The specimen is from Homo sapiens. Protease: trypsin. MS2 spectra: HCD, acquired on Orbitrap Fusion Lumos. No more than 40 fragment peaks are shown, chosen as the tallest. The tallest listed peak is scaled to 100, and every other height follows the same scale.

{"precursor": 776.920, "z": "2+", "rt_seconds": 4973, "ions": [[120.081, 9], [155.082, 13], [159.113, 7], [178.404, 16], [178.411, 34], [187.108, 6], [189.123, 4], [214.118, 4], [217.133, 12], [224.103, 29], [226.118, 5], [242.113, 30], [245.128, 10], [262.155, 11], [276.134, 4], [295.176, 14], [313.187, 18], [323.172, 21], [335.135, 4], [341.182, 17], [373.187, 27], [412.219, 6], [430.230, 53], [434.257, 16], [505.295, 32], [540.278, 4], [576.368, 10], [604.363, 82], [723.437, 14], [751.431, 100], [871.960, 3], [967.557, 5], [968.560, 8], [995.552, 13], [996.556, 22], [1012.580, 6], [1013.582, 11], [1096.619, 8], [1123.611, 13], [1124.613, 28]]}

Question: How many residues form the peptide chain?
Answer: A total of 12 residues.

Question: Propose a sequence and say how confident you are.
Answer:
#1 (tmtpro)-EAVFPFQPGSVA (very strong, 99%)

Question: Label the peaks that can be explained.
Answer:
  120.081 immonium F
  155.082 int PG
  159.113 int SV-CO
  187.108 int SV
  189.123 y(2)
  217.133 int FP-CO
  224.103 int PGS-H2O
  226.118 int QP
  242.113 int PGS
  245.128 int FP
  276.134 int FQ
  341.182 int PGSV
  373.187 int PFQ
  412.219 y(5)-H2O
  430.230 y(5)
  434.257 b(1)
  505.295 b(2)
  540.278 y(6)-H2O
  576.368 a(3)
  604.363 b(3)
  723.437 a(4)
  751.431 b(4)
  967.557 a(6)
  995.552 b(6)
  1123.611 b(7)

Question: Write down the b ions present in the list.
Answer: b1, b2, b3, b4, b6 and b7.